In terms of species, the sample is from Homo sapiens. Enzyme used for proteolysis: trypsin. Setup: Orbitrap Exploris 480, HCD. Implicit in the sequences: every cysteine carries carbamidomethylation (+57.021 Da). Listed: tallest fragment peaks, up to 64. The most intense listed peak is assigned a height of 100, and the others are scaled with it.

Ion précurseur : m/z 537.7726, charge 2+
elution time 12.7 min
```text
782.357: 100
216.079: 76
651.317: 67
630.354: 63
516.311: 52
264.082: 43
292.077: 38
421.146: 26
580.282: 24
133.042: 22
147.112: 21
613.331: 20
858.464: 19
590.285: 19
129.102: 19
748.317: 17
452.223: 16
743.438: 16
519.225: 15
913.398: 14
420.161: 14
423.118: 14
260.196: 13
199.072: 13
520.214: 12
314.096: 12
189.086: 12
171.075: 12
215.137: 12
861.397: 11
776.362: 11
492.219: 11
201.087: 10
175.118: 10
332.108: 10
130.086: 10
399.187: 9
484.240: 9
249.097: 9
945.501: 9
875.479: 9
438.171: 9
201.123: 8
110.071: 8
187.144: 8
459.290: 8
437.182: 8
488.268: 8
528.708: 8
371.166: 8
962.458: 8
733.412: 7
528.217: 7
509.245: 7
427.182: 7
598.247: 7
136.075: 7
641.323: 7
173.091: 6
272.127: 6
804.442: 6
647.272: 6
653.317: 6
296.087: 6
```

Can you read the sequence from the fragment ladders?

The precursor at m/z 537.7726, charge 2+, has a neutral mass of 1073.531 Da.

Reading from the C-terminal end, the y series starts at water plus a proton (19.018):
y1 147.112: +128.094 = K
y2 260.196: +113.084 = L/I
y4 459.290: +199.094 = a gap that fits A + Q (order open)
y5 516.311: +57.021 = G
y6 630.354: +114.043 = N
y7 743.438: +113.084 = L/I
y8 858.464: +115.026 = D
y9 945.501: +87.037 = S
Gap between the last y ion and the whole peptide (MH+): 129.04 = E

These steps get as far as ESDLNG<gap 199.094>LK, leaving the gaps open. Leu and Ile weigh the same, so both are written L.

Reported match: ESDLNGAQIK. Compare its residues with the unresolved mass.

Gap 199.094 -> AQ (199.096)
Calculated mass 1073.535 Da; observed 1073.531 Da.

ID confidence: 99%
Explained peaks: y6 630.354; y5 516.311; y1 147.112; y6-17 613.331; y8 858.464; y1-18 129.102; y7 743.438; y2 260.196; b2-18 199.072; b3-18 314.096; a2 189.086; b3 332.108; y1-17 130.086; y9 945.501; y4 459.290; internal NGAQ 371.166; b4-18 427.182; b6-18 598.247
Apparently also in the isolation window: CMMAQYNR/2 at m/z 537.22, with y1 175.118; b2 292.077; b3 423.118; y3 452.223; y4 580.282; y5 651.317; y6 782.357; y7 913.398